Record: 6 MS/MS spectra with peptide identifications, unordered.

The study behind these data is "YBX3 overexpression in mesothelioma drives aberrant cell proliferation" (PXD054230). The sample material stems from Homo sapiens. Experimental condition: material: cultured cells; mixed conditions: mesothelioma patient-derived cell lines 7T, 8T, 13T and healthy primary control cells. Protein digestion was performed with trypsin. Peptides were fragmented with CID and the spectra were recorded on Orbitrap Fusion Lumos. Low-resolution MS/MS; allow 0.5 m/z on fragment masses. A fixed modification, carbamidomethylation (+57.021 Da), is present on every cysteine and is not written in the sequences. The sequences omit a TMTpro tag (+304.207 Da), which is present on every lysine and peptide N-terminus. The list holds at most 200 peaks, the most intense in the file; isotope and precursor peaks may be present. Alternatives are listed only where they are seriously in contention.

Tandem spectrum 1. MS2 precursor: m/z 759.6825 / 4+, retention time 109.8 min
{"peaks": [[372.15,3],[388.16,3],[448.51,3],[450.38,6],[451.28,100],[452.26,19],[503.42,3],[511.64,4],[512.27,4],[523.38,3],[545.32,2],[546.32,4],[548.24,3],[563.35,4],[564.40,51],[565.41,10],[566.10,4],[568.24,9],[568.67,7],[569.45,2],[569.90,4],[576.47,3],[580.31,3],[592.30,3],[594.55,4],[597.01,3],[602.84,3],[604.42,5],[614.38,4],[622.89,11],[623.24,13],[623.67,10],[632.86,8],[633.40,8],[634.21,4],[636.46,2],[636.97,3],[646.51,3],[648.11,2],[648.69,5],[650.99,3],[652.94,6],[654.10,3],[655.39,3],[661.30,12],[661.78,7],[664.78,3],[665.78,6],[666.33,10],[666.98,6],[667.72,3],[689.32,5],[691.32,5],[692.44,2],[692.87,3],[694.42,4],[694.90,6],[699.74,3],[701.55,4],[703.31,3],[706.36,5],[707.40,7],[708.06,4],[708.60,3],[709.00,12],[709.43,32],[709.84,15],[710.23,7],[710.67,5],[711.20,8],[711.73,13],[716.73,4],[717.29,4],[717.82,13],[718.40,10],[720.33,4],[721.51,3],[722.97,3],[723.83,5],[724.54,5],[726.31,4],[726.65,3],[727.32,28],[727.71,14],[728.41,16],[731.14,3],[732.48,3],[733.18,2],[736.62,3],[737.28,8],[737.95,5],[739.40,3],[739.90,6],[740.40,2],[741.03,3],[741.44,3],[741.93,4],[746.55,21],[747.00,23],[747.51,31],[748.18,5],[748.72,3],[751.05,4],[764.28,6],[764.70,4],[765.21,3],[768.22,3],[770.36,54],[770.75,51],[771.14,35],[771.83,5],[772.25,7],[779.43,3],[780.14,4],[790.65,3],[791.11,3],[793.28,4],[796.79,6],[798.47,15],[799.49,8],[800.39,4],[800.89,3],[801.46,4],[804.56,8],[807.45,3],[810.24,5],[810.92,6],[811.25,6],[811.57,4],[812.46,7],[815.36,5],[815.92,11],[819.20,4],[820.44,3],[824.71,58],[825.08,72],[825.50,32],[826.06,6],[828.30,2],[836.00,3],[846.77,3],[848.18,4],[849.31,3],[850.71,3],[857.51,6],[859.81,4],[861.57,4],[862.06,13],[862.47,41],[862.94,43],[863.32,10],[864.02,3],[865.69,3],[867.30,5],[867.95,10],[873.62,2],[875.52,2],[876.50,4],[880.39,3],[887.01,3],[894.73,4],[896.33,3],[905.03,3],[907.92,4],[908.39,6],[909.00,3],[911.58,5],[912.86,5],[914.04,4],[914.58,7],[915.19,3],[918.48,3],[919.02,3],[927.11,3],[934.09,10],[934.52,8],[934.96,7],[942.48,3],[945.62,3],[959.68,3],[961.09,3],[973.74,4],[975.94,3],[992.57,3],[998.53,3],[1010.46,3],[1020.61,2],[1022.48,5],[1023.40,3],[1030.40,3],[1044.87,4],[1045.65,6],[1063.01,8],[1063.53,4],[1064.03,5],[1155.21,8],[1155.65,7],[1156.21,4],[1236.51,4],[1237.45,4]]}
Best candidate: TDLEMQIEGLKEELAYLK (0.90)
Mods: only the fixed ones
Monoisotopic mass: 3034.7082 Da
Backbone bonds with an ion: 11 of 17
Protein's organism: Homo sapiens
Identified fragments: 451.28 = y1; 564.40 = y2; 727.32 = y3; 798.47 = y4; 911.58 = y5; 1022.48 = b6; 568.24 = b7++; 632.86 = b8++; 661.30 = b9++; 717.82 = b10++; 934.09 = b11++; 1155.21 = b15++; 709.43 = y3-H2O; 709.00 = b10-H2O++ or y13-H2O+++; 452.26 = y1 isotope; 565.41 = y2 isotope; 799.49 = y4 isotope; 1023.40 = b6 isotope

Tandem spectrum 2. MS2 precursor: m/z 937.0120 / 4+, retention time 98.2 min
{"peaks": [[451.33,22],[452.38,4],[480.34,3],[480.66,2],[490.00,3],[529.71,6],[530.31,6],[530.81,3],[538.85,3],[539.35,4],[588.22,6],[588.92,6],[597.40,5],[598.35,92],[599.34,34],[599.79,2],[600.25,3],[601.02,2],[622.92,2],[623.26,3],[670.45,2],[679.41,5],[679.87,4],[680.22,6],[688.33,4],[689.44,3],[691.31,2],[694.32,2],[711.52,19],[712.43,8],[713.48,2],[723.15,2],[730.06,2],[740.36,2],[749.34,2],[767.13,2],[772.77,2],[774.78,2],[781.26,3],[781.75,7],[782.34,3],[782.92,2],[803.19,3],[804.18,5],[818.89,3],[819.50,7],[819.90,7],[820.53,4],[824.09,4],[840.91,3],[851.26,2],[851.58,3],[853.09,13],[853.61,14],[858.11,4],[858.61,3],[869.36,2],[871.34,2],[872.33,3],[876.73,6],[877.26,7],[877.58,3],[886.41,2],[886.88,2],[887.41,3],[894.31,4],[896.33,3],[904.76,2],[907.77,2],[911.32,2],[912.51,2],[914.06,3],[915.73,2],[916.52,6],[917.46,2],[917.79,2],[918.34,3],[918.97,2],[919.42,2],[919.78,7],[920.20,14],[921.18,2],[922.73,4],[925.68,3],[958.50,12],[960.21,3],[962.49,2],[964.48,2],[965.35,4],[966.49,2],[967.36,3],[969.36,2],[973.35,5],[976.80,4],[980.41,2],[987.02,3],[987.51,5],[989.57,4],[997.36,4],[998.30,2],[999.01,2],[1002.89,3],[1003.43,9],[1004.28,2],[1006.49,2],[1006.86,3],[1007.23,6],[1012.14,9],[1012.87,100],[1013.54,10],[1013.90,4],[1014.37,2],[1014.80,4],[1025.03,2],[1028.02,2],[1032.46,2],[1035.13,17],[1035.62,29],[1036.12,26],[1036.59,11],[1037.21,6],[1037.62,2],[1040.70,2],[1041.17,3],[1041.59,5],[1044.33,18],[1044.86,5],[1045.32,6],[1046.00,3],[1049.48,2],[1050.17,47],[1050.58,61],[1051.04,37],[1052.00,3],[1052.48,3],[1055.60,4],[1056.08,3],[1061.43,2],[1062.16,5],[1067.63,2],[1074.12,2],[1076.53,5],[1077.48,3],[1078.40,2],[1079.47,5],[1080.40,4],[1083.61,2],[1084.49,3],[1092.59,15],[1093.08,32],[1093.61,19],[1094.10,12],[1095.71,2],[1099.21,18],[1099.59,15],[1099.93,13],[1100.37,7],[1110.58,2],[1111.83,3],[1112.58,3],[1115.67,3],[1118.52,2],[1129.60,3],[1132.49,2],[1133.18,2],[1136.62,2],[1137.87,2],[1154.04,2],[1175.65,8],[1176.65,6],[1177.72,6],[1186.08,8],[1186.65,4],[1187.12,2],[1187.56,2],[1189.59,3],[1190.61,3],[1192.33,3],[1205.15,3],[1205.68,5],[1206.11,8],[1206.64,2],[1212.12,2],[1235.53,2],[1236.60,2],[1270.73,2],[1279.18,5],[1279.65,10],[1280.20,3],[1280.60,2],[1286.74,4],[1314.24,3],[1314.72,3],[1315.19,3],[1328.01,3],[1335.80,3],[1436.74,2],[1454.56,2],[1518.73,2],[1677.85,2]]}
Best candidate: DLTQNTVVSINFKDPQFAEDYIFK (0.99)
Mods: only the fixed ones
Monoisotopic mass: 3744.0232 Da
Backbone bonds with an ion: 9 of 23
Protein's organism: Homo sapiens
Identified fragments: 451.33 = y1; 598.35 = y2; 711.52 = y3; 989.57 = y5; 1189.59 = y7; 1076.53 = b7; 1175.65 = b8; 1035.13 = b13++; 1093.08 = b14++; 452.38 = y1 isotope; 599.34 = y2 isotope; 712.43 = y3 isotope; 1077.48 = b7 isotope; 1176.65 = b8 isotope

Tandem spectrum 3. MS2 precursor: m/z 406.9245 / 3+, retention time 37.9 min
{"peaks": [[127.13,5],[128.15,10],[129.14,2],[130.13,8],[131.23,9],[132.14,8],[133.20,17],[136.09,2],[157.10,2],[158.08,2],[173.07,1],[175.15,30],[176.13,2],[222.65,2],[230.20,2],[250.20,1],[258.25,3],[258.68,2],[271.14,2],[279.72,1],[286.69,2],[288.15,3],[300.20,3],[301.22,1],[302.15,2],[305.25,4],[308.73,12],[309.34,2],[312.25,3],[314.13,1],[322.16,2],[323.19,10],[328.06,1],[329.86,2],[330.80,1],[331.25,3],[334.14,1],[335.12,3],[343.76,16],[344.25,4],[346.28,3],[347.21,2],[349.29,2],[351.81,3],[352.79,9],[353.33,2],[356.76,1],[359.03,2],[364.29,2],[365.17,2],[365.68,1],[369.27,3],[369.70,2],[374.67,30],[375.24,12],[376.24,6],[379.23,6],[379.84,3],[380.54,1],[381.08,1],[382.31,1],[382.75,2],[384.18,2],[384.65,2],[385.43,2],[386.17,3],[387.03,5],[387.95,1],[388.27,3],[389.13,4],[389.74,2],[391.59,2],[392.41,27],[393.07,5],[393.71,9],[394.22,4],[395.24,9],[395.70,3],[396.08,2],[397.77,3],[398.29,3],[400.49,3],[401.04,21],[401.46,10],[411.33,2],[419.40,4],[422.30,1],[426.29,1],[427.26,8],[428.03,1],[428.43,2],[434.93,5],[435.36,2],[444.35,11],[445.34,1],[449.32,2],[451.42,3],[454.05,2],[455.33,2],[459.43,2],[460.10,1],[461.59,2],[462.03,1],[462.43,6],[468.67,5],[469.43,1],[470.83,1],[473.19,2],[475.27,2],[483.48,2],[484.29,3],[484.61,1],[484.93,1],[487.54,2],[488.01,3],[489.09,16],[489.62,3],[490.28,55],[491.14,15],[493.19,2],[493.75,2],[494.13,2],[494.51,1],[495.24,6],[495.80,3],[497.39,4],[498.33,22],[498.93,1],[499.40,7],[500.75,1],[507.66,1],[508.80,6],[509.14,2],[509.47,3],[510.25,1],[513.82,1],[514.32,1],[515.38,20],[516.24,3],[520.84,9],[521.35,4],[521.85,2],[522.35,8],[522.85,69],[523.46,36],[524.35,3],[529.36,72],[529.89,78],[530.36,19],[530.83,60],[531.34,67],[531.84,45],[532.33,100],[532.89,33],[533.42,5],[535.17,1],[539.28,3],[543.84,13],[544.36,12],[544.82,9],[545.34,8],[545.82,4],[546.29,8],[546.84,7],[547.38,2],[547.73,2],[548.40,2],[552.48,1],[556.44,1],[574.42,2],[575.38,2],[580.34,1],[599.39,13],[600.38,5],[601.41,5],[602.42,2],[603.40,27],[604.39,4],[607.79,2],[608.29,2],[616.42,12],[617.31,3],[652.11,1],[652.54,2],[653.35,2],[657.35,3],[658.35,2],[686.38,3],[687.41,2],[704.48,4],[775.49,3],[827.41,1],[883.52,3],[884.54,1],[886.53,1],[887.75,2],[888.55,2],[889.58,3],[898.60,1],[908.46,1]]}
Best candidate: ANITAIRR (0.99)
Mods: only the fixed ones
Monoisotopic mass: 1217.7529 Da
Backbone bonds with an ion: 6 of 7
Protein's organism: Homo sapiens
Identified fragments: 175.15 = y1; 331.25 = y2; 444.35 = y3; 515.38 = y4; 616.42 = y5; 308.73 = y5++; 490.28 = b2; 603.40 = b3; 704.48 = b4; 352.79 = b4++; 775.49 = b5; 888.55 = b6; 522.85 = b7++; 427.26 = y3-NH3; 498.33 = y4-NH3; 599.39 = y5-NH3; 343.76 = b4-H2O++; 575.38 = a3; 401.04 = prec-H2O+++; 445.34 = y3 isotope; 491.14 = b2 isotope; 516.24 = y4 isotope; 600.38 = y5-NH3 isotope; 604.39 = b3 isotope; 617.31 = y5 isotope

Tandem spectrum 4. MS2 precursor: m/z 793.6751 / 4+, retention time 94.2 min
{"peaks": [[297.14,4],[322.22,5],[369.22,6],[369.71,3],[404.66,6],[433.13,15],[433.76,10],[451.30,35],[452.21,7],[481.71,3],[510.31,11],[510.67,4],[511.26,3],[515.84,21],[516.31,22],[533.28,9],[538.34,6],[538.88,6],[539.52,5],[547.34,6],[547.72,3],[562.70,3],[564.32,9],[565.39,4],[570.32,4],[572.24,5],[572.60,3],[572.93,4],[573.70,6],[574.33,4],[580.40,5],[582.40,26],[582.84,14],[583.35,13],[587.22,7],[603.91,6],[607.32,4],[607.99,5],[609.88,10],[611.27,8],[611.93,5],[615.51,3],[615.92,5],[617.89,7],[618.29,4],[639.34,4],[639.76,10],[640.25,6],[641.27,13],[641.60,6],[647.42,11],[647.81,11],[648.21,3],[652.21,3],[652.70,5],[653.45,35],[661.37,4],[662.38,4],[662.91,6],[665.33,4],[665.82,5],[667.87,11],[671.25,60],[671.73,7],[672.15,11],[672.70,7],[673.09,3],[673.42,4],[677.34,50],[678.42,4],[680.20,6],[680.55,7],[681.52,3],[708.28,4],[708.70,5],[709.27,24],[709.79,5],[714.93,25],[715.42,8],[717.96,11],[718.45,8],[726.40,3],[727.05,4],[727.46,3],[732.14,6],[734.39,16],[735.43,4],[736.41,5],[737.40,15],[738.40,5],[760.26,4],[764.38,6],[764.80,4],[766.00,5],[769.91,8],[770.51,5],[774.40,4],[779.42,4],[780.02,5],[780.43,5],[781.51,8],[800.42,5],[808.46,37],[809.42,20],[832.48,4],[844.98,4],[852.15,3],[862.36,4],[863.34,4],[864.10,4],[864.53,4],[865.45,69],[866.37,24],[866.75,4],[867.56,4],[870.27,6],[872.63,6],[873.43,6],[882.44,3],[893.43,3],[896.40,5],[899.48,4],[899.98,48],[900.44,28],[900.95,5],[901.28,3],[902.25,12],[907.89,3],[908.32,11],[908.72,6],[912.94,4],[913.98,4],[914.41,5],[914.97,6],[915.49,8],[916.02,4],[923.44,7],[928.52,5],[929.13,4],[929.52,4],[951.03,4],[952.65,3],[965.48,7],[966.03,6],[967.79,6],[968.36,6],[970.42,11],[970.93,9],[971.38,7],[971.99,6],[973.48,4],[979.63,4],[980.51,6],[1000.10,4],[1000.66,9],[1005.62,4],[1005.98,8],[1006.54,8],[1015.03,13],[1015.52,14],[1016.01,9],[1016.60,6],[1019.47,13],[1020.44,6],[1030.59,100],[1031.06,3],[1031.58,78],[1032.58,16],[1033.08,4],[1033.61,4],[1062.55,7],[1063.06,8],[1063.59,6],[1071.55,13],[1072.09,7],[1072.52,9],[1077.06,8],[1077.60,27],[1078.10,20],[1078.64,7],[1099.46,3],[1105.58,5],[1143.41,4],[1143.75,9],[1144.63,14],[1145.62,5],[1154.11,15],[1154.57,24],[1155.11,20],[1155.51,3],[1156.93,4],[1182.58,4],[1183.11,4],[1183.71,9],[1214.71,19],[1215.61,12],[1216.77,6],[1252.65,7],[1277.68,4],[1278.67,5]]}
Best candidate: GGGGFGAGPGPGGLQSGQTIALPAQGLIEFR (0.99)
Mods: only the fixed ones
Monoisotopic mass: 3170.6797 Da
Backbone bonds with an ion: 13 of 30
Protein's organism: Homo sapiens
Identified fragments: 322.22 = y2; 451.30 = y3; 564.32 = y4; 677.34 = y5; 734.39 = y6; 1030.59 = y9; 515.84 = y9++; 1143.75 = y10; 1214.71 = y11; 714.93 = y13++; 1154.11 = y23++; 533.28 = b4; 737.40 = b6; 865.45 = b8; 1019.47 = b10; 1015.52 = b21++; 1071.55 = b22++; 808.46 = b7 or b17++; 452.21 = y3 isotope; 565.39 = y4 isotope; 678.42 = y5 isotope; 735.43 = y6 isotope; 738.40 = b6 isotope; 866.37 = b8 isotope; 1020.44 = b10 isotope; 1215.61 = y11 isotope

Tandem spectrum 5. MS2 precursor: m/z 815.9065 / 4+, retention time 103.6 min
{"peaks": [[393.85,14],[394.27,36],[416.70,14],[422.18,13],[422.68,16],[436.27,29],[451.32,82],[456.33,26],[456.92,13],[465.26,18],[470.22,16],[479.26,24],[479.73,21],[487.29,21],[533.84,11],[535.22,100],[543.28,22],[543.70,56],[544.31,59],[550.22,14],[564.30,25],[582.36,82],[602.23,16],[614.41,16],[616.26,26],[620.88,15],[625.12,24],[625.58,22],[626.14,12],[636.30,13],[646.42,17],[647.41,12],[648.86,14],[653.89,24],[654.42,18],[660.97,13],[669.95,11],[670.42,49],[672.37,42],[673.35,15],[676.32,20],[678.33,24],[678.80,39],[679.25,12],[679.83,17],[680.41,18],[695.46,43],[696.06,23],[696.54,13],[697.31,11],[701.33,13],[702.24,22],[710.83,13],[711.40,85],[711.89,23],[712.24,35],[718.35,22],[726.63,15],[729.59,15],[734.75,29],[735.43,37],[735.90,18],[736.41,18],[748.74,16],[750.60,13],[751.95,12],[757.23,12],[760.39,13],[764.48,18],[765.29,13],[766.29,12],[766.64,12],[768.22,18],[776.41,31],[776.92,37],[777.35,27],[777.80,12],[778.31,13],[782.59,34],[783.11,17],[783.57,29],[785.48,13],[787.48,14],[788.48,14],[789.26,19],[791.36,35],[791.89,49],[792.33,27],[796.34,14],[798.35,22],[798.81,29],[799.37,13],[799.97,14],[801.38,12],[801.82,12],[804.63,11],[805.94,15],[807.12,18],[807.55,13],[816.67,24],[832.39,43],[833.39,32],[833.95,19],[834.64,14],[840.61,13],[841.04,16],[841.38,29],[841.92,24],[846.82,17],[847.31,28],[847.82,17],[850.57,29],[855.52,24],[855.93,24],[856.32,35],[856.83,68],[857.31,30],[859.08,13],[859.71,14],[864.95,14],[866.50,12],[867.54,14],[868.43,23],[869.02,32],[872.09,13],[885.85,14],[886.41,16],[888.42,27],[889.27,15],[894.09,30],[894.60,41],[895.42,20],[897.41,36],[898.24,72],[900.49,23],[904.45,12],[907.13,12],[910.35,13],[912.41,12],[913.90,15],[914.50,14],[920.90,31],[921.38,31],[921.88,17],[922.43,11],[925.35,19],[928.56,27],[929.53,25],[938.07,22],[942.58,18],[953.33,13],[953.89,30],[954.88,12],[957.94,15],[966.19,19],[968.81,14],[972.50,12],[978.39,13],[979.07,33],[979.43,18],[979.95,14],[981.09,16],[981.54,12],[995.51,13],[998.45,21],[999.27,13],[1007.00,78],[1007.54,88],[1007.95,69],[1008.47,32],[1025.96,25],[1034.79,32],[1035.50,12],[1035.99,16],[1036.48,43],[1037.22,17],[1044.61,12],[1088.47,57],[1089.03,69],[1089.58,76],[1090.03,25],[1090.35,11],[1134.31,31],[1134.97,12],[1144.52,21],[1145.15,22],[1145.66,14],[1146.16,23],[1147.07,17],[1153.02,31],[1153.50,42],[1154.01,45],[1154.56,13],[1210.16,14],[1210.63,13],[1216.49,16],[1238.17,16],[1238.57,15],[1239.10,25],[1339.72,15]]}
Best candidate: MVHNGIEYGDMQLICEAYHLMK (0.99)
Mods: only the fixed ones
Monoisotopic mass: 3259.6147 Da
Backbone bonds with an ion: 16 of 21
Protein's organism: Homo sapiens
Identified fragments: 451.32 = y1; 582.36 = y2; 695.46 = y3; 832.39 = y4; 995.51 = y5; 855.52 = y11++; 920.90 = y12++; 1007.00 = y14++; 1088.47 = y15++; 1153.50 = y16++; 1238.17 = y18++; 436.27 = b1; 672.37 = b3; 776.41 = b11++; 840.61 = b12++; 897.41 = b13++; 953.89 = b14++; 894.09 = b20+++; 673.35 = b3 isotope

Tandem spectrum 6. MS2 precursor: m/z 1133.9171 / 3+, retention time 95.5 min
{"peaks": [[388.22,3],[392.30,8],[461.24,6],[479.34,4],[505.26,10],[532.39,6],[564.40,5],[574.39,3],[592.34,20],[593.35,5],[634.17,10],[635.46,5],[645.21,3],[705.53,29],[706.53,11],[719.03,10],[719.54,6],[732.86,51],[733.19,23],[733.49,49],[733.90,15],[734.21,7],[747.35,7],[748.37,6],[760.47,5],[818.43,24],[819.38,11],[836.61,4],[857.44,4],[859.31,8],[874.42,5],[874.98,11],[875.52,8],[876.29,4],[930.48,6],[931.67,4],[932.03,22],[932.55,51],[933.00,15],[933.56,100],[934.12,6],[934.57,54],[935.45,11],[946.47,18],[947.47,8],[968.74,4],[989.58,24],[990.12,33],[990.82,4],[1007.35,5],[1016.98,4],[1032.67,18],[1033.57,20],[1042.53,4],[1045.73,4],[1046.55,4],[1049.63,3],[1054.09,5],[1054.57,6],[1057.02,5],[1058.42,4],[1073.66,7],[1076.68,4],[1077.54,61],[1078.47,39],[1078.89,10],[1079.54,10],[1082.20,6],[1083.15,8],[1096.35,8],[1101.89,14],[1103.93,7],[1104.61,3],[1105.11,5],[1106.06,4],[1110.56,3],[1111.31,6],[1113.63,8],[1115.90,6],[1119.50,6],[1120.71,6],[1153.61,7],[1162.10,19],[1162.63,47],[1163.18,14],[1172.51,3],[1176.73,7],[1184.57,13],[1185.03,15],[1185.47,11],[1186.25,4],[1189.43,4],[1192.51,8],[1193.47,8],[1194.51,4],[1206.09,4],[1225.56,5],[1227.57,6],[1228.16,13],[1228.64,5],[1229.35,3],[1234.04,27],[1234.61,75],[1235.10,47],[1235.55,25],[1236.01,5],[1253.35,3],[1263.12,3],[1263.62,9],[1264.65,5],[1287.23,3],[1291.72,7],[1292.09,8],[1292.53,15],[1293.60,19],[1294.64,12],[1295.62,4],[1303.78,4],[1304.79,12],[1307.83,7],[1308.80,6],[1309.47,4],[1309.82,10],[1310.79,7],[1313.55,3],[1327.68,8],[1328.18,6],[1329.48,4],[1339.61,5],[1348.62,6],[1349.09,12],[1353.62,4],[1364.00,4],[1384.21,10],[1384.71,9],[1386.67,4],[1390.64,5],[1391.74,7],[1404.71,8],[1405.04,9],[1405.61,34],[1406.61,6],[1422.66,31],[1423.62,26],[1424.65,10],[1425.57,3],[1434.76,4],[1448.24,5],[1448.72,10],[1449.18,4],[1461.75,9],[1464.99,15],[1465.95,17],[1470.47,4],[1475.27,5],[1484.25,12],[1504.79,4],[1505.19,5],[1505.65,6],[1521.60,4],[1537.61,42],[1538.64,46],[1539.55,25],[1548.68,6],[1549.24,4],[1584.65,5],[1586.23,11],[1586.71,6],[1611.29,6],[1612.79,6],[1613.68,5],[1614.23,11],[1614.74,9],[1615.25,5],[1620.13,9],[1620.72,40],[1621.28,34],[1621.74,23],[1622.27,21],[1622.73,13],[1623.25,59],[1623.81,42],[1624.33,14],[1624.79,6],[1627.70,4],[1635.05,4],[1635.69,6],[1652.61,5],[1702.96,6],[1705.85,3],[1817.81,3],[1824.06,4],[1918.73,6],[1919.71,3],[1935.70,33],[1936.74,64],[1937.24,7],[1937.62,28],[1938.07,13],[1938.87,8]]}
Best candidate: SSILLDVKPWDDETDMAQLEACVR (0.99)
Mods: only the fixed ones
Monoisotopic mass: 3398.7347 Da
Backbone bonds with an ion: 20 of 23
Protein's organism: Homo sapiens
Identified fragments: 505.26 = y4; 634.17 = y5; 747.35 = y6; 875.52 = y7; 946.47 = y8; 1077.54 = y9; 1192.51 = y10; 1293.60 = y11; 1422.66 = y12; 1537.61 = y13; 1652.61 = y14; 1935.70 = y16; 1185.03 = y17++; 1234.04 = y18++; 1292.09 = y19++; 1405.04 = y21++; 1504.79 = y23++; 392.30 = b1; 479.34 = b2; 592.34 = b3; 705.53 = b4; 933.56 = b6; 1032.67 = b7; 1464.99 = b8; 732.86 = b8++; 932.03 = b11++; 989.58 = b12++; 1054.09 = b13++; 1104.61 = b14++; 1162.10 = b15++; 1263.62 = b17++; 1384.21 = b19++; 1448.72 = b20++; 1484.25 = b21++; 857.44 = y7-H2O; 461.24 = b2-H2O; 574.39 = b3-H2O; 564.40 = a3; 593.35 = b3 isotope; 706.53 = b4 isotope; 947.47 = y8 isotope; 1078.47 = y9 isotope; 1193.47 = y10 isotope; 1294.64 = y11 isotope; 1423.62 = y12 isotope; 1465.95 = b8 isotope; 1538.64 = y13 isotope